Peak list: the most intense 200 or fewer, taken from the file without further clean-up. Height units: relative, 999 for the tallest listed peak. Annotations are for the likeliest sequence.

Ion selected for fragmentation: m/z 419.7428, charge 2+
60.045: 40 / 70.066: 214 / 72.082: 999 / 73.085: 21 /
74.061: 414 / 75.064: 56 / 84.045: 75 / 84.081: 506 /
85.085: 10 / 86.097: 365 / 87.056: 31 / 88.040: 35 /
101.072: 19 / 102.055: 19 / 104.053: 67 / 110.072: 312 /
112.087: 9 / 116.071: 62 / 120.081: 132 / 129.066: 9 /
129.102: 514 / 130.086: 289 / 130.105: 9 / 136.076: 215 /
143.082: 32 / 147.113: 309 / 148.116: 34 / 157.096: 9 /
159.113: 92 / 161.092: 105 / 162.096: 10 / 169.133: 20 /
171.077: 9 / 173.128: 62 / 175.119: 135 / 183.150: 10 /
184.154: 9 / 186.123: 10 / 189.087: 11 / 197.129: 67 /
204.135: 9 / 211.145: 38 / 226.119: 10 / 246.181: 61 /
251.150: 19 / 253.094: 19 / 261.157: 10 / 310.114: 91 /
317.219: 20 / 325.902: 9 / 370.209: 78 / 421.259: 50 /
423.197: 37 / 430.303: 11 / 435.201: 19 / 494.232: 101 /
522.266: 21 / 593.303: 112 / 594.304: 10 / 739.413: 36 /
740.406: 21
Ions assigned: 147.11 = y1+ | 246.18 = y2+ | 317.22 = y3+ | 430.30 = y4+ | 739.41 = y7+ | 370.21 = y7++ | 157.10 = b2+ | 522.27 = b5+ | 593.30 = b6+ | 130.09 = y1-NH3+ | 129.10 = a2+ | 251.15 = internal HL | 253.09 = internal DH | 310.11 = internal GDH | 421.26 = internal HLAV | 423.20 = internal GDHL | 72.08 = immonium V | 84.08 = immonium K-NH3 | 86.10 = immonium L/I | 88.04 = immonium D | 110.07 = immonium H | 73.09 = immonium V isotope | 85.09 = immonium K-NH3 isotope | 130.11 = a2+ isotope | 148.12 = y1+ isotope | 594.30 = b6+ isotope
Candidate sequences:
  VGDHLAVK, almost certain, 99%
PTMs: none | Theoretical neutral mass: 837.4709 Da | Precursor error: +0.2 ppm | Precursor neutral mass: 837.471 Da | Order not fixed by the main ion series: D3-H4

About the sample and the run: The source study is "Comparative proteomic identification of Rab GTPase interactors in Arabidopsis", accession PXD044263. Material from Arabidopsis thaliana was analysed. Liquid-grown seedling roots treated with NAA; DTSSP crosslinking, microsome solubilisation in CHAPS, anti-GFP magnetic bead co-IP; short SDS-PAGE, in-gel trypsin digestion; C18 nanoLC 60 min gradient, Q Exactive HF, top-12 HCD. The sample: strain: Col-0; material: roots; treatment: naphthyl acetic acid; dose: 5 µM; time: 3 days after treatment (17 days growth); medium: 0.3x Murashige and Skoog, 1% sucrose, liquid; extract: anti-GFP co-immunoprecipitation of crosslinked microsomes. Cleaved with trypsin.